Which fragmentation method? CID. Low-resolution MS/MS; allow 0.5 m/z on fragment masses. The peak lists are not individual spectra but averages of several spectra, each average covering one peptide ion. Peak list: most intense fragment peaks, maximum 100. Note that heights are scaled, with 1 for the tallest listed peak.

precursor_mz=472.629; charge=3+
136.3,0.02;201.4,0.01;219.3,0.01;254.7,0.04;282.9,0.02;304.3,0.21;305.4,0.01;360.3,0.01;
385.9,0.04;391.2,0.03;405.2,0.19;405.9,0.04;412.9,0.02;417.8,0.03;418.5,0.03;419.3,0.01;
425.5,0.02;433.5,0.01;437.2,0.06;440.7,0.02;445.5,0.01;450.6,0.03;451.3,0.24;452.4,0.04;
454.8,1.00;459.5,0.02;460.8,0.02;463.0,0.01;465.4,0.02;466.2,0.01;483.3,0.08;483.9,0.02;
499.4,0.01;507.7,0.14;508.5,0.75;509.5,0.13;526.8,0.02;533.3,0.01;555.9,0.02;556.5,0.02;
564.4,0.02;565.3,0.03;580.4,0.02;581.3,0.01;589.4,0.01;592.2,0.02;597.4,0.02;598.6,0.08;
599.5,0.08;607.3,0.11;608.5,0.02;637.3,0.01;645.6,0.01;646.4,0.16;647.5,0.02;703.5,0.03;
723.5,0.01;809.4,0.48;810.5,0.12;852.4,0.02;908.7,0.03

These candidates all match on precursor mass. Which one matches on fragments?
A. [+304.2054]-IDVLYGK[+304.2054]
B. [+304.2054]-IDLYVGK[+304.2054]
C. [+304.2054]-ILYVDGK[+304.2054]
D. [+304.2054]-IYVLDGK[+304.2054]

B

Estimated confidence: near certain
What each peak is:
y2²⁺	254.7
y3²⁺	304.3
y4²⁺	385.9
b4²⁺	405.2
y1	451.3
y1 M+1	452.4
b5²⁺	454.8
b6²⁺	483.3
y2	508.5
y2 M+1	509.5
y3	607.3
y3 M+1	608.5
b3	646.4
b3 M+1	647.5
b4	809.4
b4 M+1	810.5
b5	908.7